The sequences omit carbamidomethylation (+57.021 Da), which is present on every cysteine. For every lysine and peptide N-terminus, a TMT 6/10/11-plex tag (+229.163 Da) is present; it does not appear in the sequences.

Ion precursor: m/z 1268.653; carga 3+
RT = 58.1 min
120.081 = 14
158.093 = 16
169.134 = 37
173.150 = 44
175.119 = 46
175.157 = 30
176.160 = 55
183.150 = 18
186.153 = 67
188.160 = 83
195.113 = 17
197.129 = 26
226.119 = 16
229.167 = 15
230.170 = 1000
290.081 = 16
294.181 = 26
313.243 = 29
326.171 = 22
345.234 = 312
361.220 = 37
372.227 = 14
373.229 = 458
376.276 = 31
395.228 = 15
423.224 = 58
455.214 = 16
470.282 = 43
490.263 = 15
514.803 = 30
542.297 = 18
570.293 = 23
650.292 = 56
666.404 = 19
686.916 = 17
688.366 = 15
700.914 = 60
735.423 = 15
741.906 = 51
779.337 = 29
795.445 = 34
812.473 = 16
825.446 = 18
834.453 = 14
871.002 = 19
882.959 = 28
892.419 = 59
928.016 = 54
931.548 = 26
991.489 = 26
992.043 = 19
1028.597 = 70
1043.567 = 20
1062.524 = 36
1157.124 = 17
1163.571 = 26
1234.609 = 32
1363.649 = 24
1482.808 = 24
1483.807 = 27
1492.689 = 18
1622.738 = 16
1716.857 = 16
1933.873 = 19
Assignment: E(me)PPVEFTKPLEDQTVEEEATAVLECEVSR - fairly confident, 90%
Bond coverage: 20 of 28; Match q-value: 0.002; Organism: Mus musculus; Precursor neutral mass: 3802.937 Da; Residues whose order the peaks leave open: P3-V4, F6-T7, P9-D12, T14-E16, V27-S28
Interpreted peaks: {"Imm-F": 120.081, "y1-NH3+": 158.093, "int. PV-CO": 169.134, "y1+": 175.119, "int. PP": 195.113, "int. PV": 197.129, "intact tag": 230.170, "int. EC": 290.081, "int. PPV": 294.181, "int. PVE": 326.171, "a1+": 345.234, "y3+": 361.220, "b1+": 373.229, "int. PPVE": 423.224, "int. PLED": 455.214, "b2+": 470.282, "y4+": 490.263, "int. PPVEF": 570.293, "y5+": 650.292, "b4+": 666.404, "b8++": 700.914, "int. EFTK": 735.423, "y6+": 779.337, "b5+": 795.445, "y7+": 892.419, "b12++": 928.016, "int. PVEFTK": 931.548, "y8+": 991.489, "b13++": 992.043, "b7+": 1043.567, "y9+": 1062.524, "y10+": 1163.571, "y11+": 1234.609, "y12+": 1363.649, "y13+": 1492.689}

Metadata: Taxonomy: Mus musculus. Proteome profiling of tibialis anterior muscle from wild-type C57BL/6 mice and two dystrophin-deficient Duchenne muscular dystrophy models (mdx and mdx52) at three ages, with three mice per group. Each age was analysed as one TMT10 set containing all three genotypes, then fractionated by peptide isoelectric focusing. Conditions of this sample: strain: C57BL/6 background; material: tibialis anterior muscle; health: mixed: healthy and Duchenne muscular dystrophy models; time: 80 weeks of age; multiplexed genotypes: wild type, mdx, mdx52 (3 mice each); fraction: IEF fraction 19. The protease used was trypsin. Instrument: Q Exactive (fragmentation by HCD).